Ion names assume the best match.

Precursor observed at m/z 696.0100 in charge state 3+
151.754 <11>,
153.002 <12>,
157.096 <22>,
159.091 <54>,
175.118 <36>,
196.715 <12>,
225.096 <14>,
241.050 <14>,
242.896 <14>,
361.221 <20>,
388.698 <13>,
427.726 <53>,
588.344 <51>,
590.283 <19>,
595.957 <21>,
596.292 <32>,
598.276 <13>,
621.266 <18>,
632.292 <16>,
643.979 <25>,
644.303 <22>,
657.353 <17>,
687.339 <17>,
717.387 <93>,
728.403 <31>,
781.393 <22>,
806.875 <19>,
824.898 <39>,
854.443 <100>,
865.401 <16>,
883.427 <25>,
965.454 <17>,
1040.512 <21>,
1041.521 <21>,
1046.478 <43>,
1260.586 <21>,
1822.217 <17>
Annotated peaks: 175.118 -> y(1) +R, 361.221 -> y(3) +SV, 588.344 -> y(5) +NI, 717.387 -> y(6) +E, 854.443 -> y(7) +H, 427.726 -> y(7) 2+, 1040.512 -> y(8) +W, 1260.586 -> y(10) +GY, 687.339 -> y(11) 2+ +I, 781.393 -> y(13) 2+ +ST, 824.898 -> y(14) 2+ +S, 965.454 -> y(17) 2+ +GSH, 643.979 -> y(17) 3+, 157.096 -> b(2) +GV, 883.427 -> b(10), 1046.478 -> b(11) +Y, 806.875 -> b(15) 2+, 865.401 -> b(10)-H2O, 225.096 -> int(SH), 159.091 -> imm(W), 1041.521 -> y(8) iso1
Putative peptide: GVGSHSSTIGYWHENISVR
Probability: 0.99
Mods: none | Molecular formula: C91H136N28O29 | Theoretical neutral mass: 2085.0028 Da | Precursor mass error: +2.6 ppm | Matched intensity: 72% | Backbone bonds with an ion: 13 of 18 | Protein match: Uncharacterized protein (BATR1942_03655, A0ABM5LV06) | Observed mass: 2085.008 Da | Order taken from the database: G1-V2, G3-H5, S7-T8, S17-V18

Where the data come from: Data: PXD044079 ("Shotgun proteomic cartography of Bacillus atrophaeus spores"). Species of origin: Bacillus atrophaeus ATCC 9372. Cleaved with trypsin. Mass spectrometer used: Q Exactive HF.